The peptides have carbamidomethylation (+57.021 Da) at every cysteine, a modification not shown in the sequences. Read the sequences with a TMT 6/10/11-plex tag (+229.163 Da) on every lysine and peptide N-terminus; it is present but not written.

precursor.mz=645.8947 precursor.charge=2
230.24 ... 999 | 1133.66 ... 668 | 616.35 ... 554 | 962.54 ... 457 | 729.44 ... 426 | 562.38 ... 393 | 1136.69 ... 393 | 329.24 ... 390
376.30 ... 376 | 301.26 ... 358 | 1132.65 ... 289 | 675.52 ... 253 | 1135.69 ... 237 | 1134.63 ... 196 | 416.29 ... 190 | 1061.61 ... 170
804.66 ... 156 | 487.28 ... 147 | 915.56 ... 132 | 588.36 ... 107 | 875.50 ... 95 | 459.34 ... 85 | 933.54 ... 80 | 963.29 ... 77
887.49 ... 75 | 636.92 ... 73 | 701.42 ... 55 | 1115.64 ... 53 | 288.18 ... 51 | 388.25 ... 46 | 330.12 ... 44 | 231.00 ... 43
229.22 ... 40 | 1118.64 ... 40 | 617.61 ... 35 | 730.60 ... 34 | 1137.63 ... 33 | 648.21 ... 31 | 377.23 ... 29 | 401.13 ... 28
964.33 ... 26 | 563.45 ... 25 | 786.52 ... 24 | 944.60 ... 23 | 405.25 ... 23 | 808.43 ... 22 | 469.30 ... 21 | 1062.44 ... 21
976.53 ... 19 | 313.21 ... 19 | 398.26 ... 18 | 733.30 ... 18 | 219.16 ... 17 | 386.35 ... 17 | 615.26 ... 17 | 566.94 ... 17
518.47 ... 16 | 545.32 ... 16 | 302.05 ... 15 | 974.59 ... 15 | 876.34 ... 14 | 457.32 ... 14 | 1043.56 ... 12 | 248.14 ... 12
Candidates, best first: {"VSAEIWK": "50%", "VSAELWK": "50%"}
The I/L forms fit the peaks equally well.
Explained peaks for the first candidate: b4 at 616.35 | y6 at 962.54 | b5 at 729.44 | y2 at 562.38 | b1 at 329.24 | y1 at 376.30 | a1 at 301.26 | y3 at 675.52 | b2 at 416.29 | y4 at 804.66 | b3 at 487.28 | b6 at 915.56 | a4 at 588.36 | y5 at 875.50 | a3 at 459.34 | a6 at 887.49 | p-H2O++ at 636.92 | a5 at 701.42 | a2 at 388.25 | b5 iso1 at 730.60 | y1 iso1 at 377.23 | y2 iso1 at 563.45 | y4-H2O at 786.52 | y6-H2O at 944.60 | b3-H2O at 469.30 | b2-H2O at 398.26 | y5 iso1 at 876.34

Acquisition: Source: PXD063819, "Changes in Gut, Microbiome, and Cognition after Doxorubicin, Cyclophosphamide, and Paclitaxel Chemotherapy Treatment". The sample derives from Mus musculus. The digest was prepared with trypsin. Instrument of acquisition: Orbitrap Eclipse. Fragment tolerance: 0.5 m/z.